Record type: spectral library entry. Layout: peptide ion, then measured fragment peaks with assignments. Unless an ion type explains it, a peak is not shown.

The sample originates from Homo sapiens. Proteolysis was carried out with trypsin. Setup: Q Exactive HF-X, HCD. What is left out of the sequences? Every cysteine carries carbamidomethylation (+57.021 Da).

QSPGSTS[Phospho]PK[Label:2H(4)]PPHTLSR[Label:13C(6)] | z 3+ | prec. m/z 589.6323
216.098 16 b2
224.102 4 internal-SPG-H2O
230.181 15 internal-PK[Label:2H(4)]
242.114 5 internal-SPG
296.126 5 b3-NH3
310.184 9 y5²⁺
349.704 3 y6-H2O²⁺
358.710 12 y6²⁺
381.254 4 y3
398.232 7 y7-H2O²⁺
407.237 78 y7²⁺
482.303 18 y4
517.935 17 y14³⁺
521.823 13 y9²⁺
556.970 7 precursor-H3PO4³⁺
583.627 11 precursor-H2O³⁺
605.330 6 y10²⁺
606.859 4 y11-H3PO4²⁺
619.366 7 y5
678.887 8 y13-H3PO4²⁺
716.415 24 y6
727.412 17 y14-H3PO4²⁺
767.403 5 y14-H2O²⁺
776.394 32 y14²⁺
795.455 5 y7-H2O
796.444 4 y7-NH3
813.467 100 y7
1042.646 13 y9
Match probability: 0.98

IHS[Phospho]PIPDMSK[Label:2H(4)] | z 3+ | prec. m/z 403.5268
209.577 2 b3²⁺
220.160 8 y2-H2O
223.155 4 a2
233.140 4 b2-H2O
238.170 32 y2
251.150 53 b2
282.142 2 y5-H2O²⁺
291.149 48 y5²⁺
316.094 1 internal-DMS-H2O
320.172 46 b3-H3PO4
334.106 3 internal-DMS
344.128 20 internal-PDM
351.200 3 y3-H2O
369.210 38 y3
378.141 4 internal-S[Phospho]PI
417.224 11 b4-H3PO4
418.149 34 b3
431.163 12 internal-PDMS
466.225 3 y4-H2O
467.216 2 y4-NH3
484.237 37 y4
487.207 16 a4
515.201 4 b4
530.309 6 b5-H3PO4
563.279 8 y5-H2O
581.291 100 y5
600.291 9 a5
628.288 7 b5
Match probability: 0.99

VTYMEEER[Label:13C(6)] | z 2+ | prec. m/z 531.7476
201.123 17 b2
310.181 24 y2
439.223 13 y3
568.267 39 y4
699.307 61 y5
862.365 100 y6
Match probability: 0.99

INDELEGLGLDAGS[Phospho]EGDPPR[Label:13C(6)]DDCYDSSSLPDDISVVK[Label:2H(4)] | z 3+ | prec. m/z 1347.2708
228.135 5 b2
230.077 7 internal-ND
243.134 3 internal-EL
245.077 4 internal-DE
250.207 4 y2
328.115 4 internal-PDD
343.161 9 b3
358.163 4 internal-DEL
359.119 11 internal-NDE
436.308 9 y4
441.199 4 internal-LPDD
444.210 4 a4
454.193 4 b4-H2O
455.182 6 b4-NH3
472.203 19 b4
549.392 15 y5
557.297 3 a5
567.281 3 b5-H2O
568.265 3 b5-NH3
585.296 6 b5
587.287 4 internal-PPR[Label:13C(6)]DD
664.421 8 y6
696.322 3 b6-H2O
697.311 3 b6-NH3
714.331 5 b6
753.341 4 b7-H2O
754.322 6 b7-NH3
771.355 9 b7
856.442 4 a8
867.421 4 b8-NH3
876.499 30 y8
884.442 6 b8
941.456 4 b9
989.580 5 y9
1076.617 5 y10
1089.514 3 y19²⁺
1129.030 8 y20-H2O²⁺
1138.049 100 y20²⁺
1169.571 3 b11
1224.061 3 y22²⁺
1250.685 15 y12
1288.569 3 y23²⁺
1351.606 8 y25-H3PO4²⁺
1365.692 5 y13
1387.141 9 y26-H3PO4²⁺
1427.625 3 y26-NH3²⁺
1436.126 4 y26²⁺
1444.646 8 y27-H3PO4²⁺
1493.632 4 y27²⁺
1528.756 3 y14
1529.696 17 y29-H3PO4²⁺
1578.698 5 y29²⁺
1614.741 10 y31-H3PO4²⁺
1667.718 3 b17-H3PO4
1670.768 6 y15-H2O
1679.270 4 y32-H3PO4²⁺
1688.801 5 y15
1765.714 3 b17
1803.845 3 y16
2275.071 21 y20
Match probability: 0.99

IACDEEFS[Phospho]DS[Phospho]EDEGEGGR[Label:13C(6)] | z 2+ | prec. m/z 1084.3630
232.075 17 internal-AC
238.161 17 y2
245.076 13 internal-DE
259.094 9 internal-EE
276.065 60 internal-CD
295.182 100 y3
317.166 7 a3
345.159 34 b3
347.102 28 internal-ACD
374.121 20 internal-DEE
405.108 53 internal-CDE
424.224 20 y4
460.187 28 b4
476.144 23 internal-ACDE
481.247 91 y5
534.151 31 internal-CDEE
571.217 10 b5-H2O
589.231 15 b5
592.282 19 y6-H2O
610.289 75 y6
690.274 10 a6
700.260 8 b6-H2O
718.273 21 b6
725.316 47 y7
836.351 7 y8-H2O
854.362 26 y8
865.333 9 b7
923.381 41 y9-H3PO4
943.307 10 y16-H3PO4²⁺
978.839 6 y17-H3PO4²⁺
1021.357 31 y9
1038.404 34 y10-H3PO4
1049.394 7 b9-H3PO4
1136.383 11 y10
1205.404 75 y11-H3PO4
1303.383 18 y11
1352.476 94 y12-H3PO4
1450.448 6 y12
1481.519 16 y13-H3PO4
1610.565 14 y14-H3PO4
1725.597 25 y15-H3PO4
Match probability: 0.99